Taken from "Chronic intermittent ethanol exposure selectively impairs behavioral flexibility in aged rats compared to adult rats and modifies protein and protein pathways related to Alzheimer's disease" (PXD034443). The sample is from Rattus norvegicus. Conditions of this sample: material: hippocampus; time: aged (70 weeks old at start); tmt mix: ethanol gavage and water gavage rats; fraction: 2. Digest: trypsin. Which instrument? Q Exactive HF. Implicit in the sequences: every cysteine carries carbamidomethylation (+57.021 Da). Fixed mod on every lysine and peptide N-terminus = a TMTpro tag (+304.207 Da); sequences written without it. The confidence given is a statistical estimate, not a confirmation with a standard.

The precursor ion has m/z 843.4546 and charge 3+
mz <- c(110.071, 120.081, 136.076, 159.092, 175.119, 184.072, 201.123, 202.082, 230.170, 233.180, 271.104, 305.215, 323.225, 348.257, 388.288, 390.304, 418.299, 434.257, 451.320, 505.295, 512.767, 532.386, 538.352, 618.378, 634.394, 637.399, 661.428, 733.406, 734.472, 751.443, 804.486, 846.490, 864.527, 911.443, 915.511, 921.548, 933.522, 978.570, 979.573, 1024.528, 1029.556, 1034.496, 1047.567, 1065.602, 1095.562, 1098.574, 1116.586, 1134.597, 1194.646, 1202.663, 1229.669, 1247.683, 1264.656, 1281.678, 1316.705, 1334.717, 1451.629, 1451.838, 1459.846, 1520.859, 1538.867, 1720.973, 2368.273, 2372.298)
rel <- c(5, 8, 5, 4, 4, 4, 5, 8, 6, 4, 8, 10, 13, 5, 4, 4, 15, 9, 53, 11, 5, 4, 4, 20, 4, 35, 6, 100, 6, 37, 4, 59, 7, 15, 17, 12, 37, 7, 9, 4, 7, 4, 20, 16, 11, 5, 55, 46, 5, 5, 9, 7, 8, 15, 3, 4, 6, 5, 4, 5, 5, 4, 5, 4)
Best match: EALDISNSISESGGLNWK [very strong]
Modified residues: only the fixed ones
Elemental formula: C98[13C]14H180N24[15N]4O37
Monoisotopic mass: 2527.3415 Da
Precursor error: +0.2 ppm
Protein match: Sodium-dependent neutral amino acid transporter SLC6A17 (Slc6a17, P31662)
Organism: Rattus norvegicus
Measured neutral mass: 2527.342 Da
Assignments:
ion	m/z
y1	451.320
y2	637.399
y3	751.443
y4	864.527
y5	921.548
y6	978.570
y7	1065.602
y8	1194.646
y9	1281.678
b1	434.257
b2	505.295
b3	618.378
b4	733.406
b5	846.490
b6	933.522
b7	1047.567
b8	1134.597
b9	1247.683
b10	1334.717
y9-NH3	1264.656
b6-H2O	915.511
b7-H2O	1029.556
b8-H2O	1116.586
b9-H2O	1229.669
b10-H2O	1316.705
int. SN-H2O	184.072
int. IS	201.123
int. SN	202.082
immonium W	159.092
cleaved tag	305.215